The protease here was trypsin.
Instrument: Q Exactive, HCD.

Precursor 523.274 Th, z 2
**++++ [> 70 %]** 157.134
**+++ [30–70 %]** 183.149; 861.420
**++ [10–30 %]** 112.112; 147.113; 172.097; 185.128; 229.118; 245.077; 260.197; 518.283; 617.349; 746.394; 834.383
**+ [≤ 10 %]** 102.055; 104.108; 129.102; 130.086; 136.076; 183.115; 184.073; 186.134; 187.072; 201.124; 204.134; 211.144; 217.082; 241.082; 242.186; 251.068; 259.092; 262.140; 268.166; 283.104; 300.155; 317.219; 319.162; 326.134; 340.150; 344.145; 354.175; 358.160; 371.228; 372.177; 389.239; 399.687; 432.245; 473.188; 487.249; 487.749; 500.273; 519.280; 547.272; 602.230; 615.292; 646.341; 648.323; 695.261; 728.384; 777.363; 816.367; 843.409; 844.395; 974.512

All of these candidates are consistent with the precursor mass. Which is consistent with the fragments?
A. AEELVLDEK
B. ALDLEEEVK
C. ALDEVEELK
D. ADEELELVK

C, i.e. ALDEVEELK. How many b and y ions does each candidate match? 3 for A, 7 for B, 10 for C and 4 for D.

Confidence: very high
Labelled peaks:
147.113 y1 +K
260.197 y2 +L
389.239 y3 +E
518.283 y4 +E
617.349 y5 +V
746.394 y6 +E
861.420 y7 +D
974.512 y8 +L
185.128 b2 +AL
300.155 b3 +D
129.102 y1-H2O
130.086 y1-NH3
242.186 y2-H2O
371.228 y3-H2O
500.273 y4-H2O
728.384 y6-H2O
843.409 y7-H2O
844.395 y7-NH3
157.134 a2
201.124 int LD-CO
217.082 int DE-CO
229.118 int LD
241.082 int EE-H2O
245.077 int DE
259.092 int EE
326.134 int DEV-H2O
340.150 int LDE-H2O
344.145 int DEV
358.160 int LDE
372.177 int EEL
473.188 int DEVE
102.055 imm(E)
186.134 b2 isotope